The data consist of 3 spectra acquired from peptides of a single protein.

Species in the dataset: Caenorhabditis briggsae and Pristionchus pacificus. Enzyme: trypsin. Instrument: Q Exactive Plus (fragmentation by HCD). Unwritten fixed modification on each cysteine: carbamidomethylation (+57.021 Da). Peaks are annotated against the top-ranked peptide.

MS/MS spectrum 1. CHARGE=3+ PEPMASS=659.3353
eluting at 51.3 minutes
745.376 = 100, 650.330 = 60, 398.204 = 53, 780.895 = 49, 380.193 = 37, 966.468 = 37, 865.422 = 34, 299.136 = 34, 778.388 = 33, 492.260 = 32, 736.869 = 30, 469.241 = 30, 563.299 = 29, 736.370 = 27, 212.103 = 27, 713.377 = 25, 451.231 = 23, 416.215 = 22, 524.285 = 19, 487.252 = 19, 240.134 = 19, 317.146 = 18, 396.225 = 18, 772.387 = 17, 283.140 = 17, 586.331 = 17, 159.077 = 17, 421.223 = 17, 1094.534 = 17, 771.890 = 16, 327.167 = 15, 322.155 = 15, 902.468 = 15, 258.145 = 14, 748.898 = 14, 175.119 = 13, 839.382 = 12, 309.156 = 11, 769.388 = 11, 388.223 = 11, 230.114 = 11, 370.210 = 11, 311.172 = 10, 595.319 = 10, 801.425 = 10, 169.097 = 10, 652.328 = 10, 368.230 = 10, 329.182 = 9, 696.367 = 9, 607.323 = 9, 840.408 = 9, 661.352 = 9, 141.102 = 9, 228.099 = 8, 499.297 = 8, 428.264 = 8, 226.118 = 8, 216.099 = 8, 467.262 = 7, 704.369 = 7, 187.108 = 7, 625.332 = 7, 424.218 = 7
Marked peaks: 175.119 = y1 +R, 322.155 = y2 +M(+15.99), 421.223 = y3 +V, 492.260 = y4 +A, 563.299 = y5 +A, 650.330 = y6 +S, 778.388 = y7 +Q, 865.422 = y8 +S, 966.468 = y9 +T, 1094.534 = y10 +Q, 745.376 = y15^2+, 780.895 = y16^2+ +A, 159.077 = b2 +AS, 230.114 = b3 +A, 317.146 = b4 +S, 416.215 = b5 +V, 487.252 = b6 +A, 769.388 = b10, 428.264 = y4-CH4SO, 499.297 = y5-CH4SO, 586.331 = y6-CH4SO, 801.425 = y8-CH4SO, 902.468 = y9-CH4SO, 652.328 = y13-H2O^2+, 713.377 = y15-CH4SO^2+, 736.370 = y15-H2O^2+, 736.869 = y15-NH3^2+, 748.898 = y16-CH4SO^2+, 771.890 = y16-H2O^2+, 772.387 = y16-NH3^2+, 212.103 = b3-H2O, 299.136 = b4-H2O, 398.204 = b5-H2O, 469.241 = b6-H2O, 141.102 = int(AP-CO), 169.097 = int(AP), 187.108 = int(SV), 216.099 = int(SQ), 226.118 = int(PAG), 240.134 = int(APA), 258.145 = int(ASV), 283.140 = int(PAGG), 329.182 = int(ASVA), 396.225 = int(PAGGL), 524.285 = int(PAGGLQ)
Leading candidate: ASASVAPAGGLQTSQSAAVM(+15.99)R [99%]

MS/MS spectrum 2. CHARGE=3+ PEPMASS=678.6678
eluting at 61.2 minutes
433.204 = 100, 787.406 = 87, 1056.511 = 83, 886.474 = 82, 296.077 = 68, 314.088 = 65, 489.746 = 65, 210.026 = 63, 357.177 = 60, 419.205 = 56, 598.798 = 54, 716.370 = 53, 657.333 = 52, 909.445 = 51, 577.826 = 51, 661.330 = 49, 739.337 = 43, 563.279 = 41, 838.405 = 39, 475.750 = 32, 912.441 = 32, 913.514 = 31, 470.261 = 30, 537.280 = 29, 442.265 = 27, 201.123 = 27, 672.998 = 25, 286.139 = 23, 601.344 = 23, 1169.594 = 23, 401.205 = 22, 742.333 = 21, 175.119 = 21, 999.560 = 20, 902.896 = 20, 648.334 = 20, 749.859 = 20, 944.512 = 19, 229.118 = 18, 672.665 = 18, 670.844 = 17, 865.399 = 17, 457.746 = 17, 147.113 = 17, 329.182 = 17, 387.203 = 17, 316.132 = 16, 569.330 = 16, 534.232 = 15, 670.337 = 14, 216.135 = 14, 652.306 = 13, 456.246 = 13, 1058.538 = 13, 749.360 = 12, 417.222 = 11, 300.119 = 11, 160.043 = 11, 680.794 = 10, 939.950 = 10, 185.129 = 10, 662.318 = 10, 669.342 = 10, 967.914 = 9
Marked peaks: 175.119 = y1 +R, 537.280 = y4 +QAY, 652.306 = y5 +D, 739.337 = y6 +S, 838.405 = y7 +V, 909.445 = y8 +A, 1056.511 = y9 +F, 1169.594 = y10 +L, 387.203 = b3 +RTE, 534.232 = b4 +M(+15.99), 865.399 = b7 +PPH, 433.204 = b7^2+, 489.746 = b8^2+ +L, 563.279 = b9^2+ +F, 598.798 = b10^2+ +A, 648.334 = b11^2+ +V, 749.360 = b13^2+ +SD, 657.333 = parent-CH4SO^3+, 672.665 = parent-H2O^3+, 672.998 = parent-NH3^3+, 749.859 = b13^2+ M+1
Leading candidate: RTEM(+15.99)PPHLFAVSDQAYR [99%]

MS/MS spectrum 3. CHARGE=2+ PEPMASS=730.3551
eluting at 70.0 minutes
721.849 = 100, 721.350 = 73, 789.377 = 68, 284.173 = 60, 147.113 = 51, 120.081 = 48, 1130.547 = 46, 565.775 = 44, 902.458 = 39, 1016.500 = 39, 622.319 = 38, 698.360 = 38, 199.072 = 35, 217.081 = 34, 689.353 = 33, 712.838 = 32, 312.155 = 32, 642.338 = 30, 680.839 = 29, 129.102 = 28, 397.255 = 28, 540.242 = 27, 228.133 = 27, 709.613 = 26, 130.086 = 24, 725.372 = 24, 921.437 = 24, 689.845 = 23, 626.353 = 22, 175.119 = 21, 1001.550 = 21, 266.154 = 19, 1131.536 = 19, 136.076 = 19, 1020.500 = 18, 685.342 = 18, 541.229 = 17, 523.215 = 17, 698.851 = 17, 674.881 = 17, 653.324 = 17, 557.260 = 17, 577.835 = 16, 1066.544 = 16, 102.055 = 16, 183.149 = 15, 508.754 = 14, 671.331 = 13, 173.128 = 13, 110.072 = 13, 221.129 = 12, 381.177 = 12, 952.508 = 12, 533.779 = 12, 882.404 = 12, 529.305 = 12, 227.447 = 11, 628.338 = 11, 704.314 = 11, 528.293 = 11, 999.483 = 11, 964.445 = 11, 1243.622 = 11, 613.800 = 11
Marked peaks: 147.113 = y1 +K, 284.173 = y2 +H, 397.255 = y3 +L, 528.293 = y4 +M, 642.338 = y5 +N, 789.377 = y6 +M(+15.99), 902.458 = y7 +L, 1016.500 = y8 +N, 508.754 = y8^2+, 1130.547 = y9 +N, 565.775 = y9^2+, 1243.622 = y10 +L, 622.319 = y10^2+, 217.081 = b2 +ES, 671.331 = b6, 129.102 = y1-H2O, 130.086 = y1-NH3, 725.372 = y6-CH4SO, 952.508 = y8-CH4SO, 999.483 = y8-NH3, 1066.544 = y9-CH4SO, 533.779 = y9-CH4SO^2+, 557.260 = y9-NH3^2+, 613.800 = y10-NH3^2+, 199.072 = b2-H2O, 312.155 = b3-H2O, 540.242 = b5-H2O, 541.229 = b5-NH3, 653.324 = b6-H2O, 102.055 = a1, 698.360 = parent-CH4SO^2+, 721.350 = parent-H2O^2+, 721.849 = parent-NH3^2+, 228.133 = int(LN), 110.072 = immonium H
Leading candidate: ESLNNLM(+15.99)NMLHK [98%]

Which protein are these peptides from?
Unc-54 (WBGene00117763, A0A2A6B7G8, Pristionchus pacificus).